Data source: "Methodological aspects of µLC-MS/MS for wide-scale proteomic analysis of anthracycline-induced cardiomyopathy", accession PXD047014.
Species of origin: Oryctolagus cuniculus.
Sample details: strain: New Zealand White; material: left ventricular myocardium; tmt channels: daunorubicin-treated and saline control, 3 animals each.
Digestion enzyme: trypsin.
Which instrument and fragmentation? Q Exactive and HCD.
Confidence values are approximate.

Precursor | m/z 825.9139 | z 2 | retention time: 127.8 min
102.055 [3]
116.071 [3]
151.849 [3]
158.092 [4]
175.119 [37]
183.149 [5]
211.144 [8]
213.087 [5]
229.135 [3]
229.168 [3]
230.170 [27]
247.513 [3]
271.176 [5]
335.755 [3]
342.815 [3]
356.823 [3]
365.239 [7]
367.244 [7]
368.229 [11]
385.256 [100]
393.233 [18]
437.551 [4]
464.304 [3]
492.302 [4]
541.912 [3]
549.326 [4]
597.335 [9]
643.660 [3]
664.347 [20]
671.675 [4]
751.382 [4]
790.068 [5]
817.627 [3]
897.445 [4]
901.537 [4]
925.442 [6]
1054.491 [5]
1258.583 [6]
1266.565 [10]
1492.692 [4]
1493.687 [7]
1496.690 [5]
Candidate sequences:
  (+229.16)-YVGDSSSEPDPLR (0.99)
Chemical formula: C68[13C]4H112N17[15N]O26
Calculated mass: 1649.8100 Da
Precursor mass error: +2.0 ppm
Share of listed intensity explained: 82%
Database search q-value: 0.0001
From protein: Uncharacterized protein (G1U7A6)
Location: 9-21
Species: Oryctolagus cuniculus
Precursor neutral mass: 1649.813 Da
Order taken from the database: P9-D10, P11-L12
Peak labels: {"y1": 175.119, "y3": 385.256, "y5": 597.335, "y12": 1258.583, "b1": 393.233, "b2": 492.302, "b3": 549.326, "b4": 664.347, "b5": 751.382, "b7": 925.442, "b8": 1054.491, "b10": 1266.565, "y1-NH3": 158.092, "y2-NH3": 271.176, "y3-H2O": 367.244, "y3-NH3": 368.229, "a1": 365.239, "a2": 464.304, "a7": 897.445, "internal PL-CO": 183.149, "internal PL": 211.144, "internal PD": 213.087, "E immonium": 102.055, "tag ion": 230.170}